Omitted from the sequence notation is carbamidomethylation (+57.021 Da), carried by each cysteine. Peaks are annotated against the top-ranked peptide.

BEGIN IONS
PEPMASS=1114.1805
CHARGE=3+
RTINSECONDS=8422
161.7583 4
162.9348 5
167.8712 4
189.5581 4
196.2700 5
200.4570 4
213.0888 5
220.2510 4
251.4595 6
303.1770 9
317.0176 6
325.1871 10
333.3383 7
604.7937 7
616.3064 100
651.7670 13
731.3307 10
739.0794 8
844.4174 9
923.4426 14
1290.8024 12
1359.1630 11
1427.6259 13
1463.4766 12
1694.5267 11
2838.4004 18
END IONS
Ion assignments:
616.31,y6
923.44,b7
731.33,y7
325.19,int. PNL
303.18,y3
844.42,y8
213.09,int. DP
Sequences that fit:
#1 RTQQFFDEMEDPNLLEESSSLLDPSEAGR [low]
Measured neutral mass: 3339.520 Da

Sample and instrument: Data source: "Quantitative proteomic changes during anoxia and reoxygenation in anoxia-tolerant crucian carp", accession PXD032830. Sample details: organism: Carassius carassius. Digestion was done with trypsin. The instrument used was Q Exactive.